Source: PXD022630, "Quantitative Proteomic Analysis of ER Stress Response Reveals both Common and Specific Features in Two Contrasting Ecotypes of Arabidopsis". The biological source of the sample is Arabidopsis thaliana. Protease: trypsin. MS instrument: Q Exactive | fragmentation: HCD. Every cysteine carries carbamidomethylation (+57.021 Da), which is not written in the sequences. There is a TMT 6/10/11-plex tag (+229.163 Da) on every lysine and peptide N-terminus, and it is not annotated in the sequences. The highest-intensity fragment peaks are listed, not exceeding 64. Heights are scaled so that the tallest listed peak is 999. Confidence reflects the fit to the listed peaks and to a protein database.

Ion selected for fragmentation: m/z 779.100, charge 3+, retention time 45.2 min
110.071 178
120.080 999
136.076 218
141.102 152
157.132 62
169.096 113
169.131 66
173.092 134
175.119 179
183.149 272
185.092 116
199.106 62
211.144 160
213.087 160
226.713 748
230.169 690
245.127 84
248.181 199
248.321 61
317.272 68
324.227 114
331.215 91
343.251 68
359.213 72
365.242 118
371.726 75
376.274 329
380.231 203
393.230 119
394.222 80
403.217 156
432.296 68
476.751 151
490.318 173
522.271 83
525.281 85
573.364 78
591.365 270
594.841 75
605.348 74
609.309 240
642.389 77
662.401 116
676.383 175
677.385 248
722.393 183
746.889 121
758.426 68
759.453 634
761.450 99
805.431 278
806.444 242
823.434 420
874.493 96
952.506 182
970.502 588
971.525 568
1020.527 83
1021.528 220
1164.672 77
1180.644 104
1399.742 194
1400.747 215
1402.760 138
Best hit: YSEITFPILAPDPATNK (confidence 99%)
Monoisotopic mass: 2334.2877 Da
Share of listed intensity explained: 65%
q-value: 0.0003
Neutral mass: 2334.278 Da
Annotation:
110.071 178 ?
120.080 999 immonium F
136.076 218 immonium Y
141.102 152 int(AP-CO)
157.132 62 ?
169.096 113 int(AP)
169.131 66 ?
173.092 134 int(AT)
175.119 179 ?
183.149 272 int(PI-CO)
185.092 116 int(PD-CO)
199.106 62 ?
211.144 160 int(PI)
213.087 160 int(PD)
226.713 748 ?
230.169 690 tag ion
245.127 84 int(FP)
248.181 199 ?
248.321 61 ?
317.272 68 ?
324.227 114 int(PIL)
331.215 91 ?
343.251 68 ?
359.213 72 ?
365.242 118 a1
371.726 75 ?
376.274 329 y1
380.231 203 y5^2
393.230 119 b1
394.222 80 ?
403.217 156 ?
432.296 68 ?
476.751 151 ?
490.318 173 y2
522.271 83 ?
525.281 85 ?
573.364 78 y3-H2O
591.365 270 y3
594.841 75 ?
605.348 74 ?
609.309 240 b3
642.389 77 ?
662.401 116 y4
676.383 175 ?
677.385 248 ?
722.393 183 b4
746.889 121 ?
758.426 68 ?
759.453 634 y5
761.450 99 ?
805.431 278 b5-H2O
806.444 242 b5-H2O 13C
823.434 420 b5
874.493 96 y6
952.506 182 b6-H2O
970.502 588 b6
971.525 568 y7
1020.527 83 ?
1021.528 220 ?
1164.672 77 ?
1180.644 104 b8
1399.742 194 ?
1400.747 215 ?
1402.760 138 ?